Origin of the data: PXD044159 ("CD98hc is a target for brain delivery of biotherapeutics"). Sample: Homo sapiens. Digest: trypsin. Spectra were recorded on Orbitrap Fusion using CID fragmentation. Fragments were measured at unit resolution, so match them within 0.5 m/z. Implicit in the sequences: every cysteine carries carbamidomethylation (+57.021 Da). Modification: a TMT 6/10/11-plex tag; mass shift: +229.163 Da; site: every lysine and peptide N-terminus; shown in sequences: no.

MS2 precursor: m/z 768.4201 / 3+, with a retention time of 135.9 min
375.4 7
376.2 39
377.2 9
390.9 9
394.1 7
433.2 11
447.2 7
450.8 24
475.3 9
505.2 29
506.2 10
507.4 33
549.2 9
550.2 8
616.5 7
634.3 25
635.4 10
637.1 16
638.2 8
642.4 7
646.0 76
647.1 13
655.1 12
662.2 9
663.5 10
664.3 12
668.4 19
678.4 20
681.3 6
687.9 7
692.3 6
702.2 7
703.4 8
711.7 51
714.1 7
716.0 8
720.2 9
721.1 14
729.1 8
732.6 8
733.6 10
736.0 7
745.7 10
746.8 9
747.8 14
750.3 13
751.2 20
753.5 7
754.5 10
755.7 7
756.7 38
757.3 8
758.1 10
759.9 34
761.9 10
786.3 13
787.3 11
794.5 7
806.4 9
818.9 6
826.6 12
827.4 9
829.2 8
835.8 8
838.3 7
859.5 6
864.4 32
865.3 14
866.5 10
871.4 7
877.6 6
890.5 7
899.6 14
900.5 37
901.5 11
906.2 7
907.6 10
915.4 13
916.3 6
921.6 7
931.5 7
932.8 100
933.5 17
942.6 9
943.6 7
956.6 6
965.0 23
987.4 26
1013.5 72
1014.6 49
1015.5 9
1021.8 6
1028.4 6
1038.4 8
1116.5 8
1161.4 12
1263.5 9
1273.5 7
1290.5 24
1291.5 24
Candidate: SEVQNLLPDTITEEEK 90%
Modifications: only the fixed ones; Elemental formula: C94[13C]8H169N21[15N]2O36; Precursor mass error: +3.3 ppm; Explained intensity: 35%; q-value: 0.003; Source protein: Serine/threonine-protein kinase SMG1 (SMG1, Q96Q15); Position in protein: 1651-1666; Taxon: Homo sapiens; Measured neutral mass: 2302.238 Da; Order taken from the database: S1-L7, P8-T10, T12-E13
Annotation: 376.2 y(1); 377.2 y(1) isotope; 505.2 y(2); 506.2 y(2) isotope; 507.4 b(7)^2+; 634.3 y(3); 635.4 y(3) isotope; 646.0 y(9)^2+; 664.3 b(10)^2+; 711.7 b(11)-H2O^2+; 761.9 b(12)-H2O^2+; 864.4 y(5); 865.3 y(5) isotope; 1013.5 b(7); 1014.6 b(7) isotope; 1290.5 y(9); 1291.5 y(9) isotope